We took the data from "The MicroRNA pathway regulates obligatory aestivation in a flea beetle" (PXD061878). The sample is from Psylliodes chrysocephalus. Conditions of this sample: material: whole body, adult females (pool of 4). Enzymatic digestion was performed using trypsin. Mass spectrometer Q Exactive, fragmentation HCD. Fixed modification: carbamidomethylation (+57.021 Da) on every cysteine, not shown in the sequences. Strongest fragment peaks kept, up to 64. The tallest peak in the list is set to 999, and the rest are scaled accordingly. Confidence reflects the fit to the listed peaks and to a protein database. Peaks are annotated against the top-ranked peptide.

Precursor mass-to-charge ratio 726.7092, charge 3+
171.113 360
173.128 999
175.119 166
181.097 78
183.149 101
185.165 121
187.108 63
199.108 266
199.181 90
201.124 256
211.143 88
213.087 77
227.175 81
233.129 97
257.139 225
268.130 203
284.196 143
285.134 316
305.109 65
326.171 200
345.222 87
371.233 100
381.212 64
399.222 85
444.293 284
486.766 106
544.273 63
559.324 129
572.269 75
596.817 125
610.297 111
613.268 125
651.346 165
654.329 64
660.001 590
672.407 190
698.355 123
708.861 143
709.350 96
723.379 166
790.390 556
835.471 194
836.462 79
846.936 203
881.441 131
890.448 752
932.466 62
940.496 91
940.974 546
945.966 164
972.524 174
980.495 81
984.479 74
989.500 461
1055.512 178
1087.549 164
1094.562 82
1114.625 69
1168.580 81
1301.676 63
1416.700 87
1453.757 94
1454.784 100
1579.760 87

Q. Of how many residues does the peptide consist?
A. 19 amino acid residues.

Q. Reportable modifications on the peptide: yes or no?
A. Modifications to report: none.

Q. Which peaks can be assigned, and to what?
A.
y_1 +R	175.12
y_3 +AV	345.22
y_4 +V	444.29
y_5 +D	559.32
y_6 +I	672.41
y_7 +Y	835.47
y_8 +H	972.52
y_8++	486.77
y_9 +D	1087.55
y_9++	544.27
y_11 +TL	1301.68
y_11++	651.35
y_12 +D	1416.70
y_12++	708.86
y_13 +Y	1579.76
y_13++	790.39
y_14++ +I	846.94
y_15++ +S	890.45
y_16++ +T	940.97
y_17++ +P	989.50
y_17+++	660.00
b_2 +SL	201.12
b_4 +PT	399.22
y_15-H2O++	881.44
y_16-NH3++	932.47
y_17-H2O++	980.50
b_4-H2O	381.21
a_2	173.13
int. VA	171.11
int. PT-H2O	181.10
int. LP-CO	183.15
int. PT	199.11
int. LP	211.14

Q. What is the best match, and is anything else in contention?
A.
1. SLPTSIYDTLDHYIDVAVR, probability 99%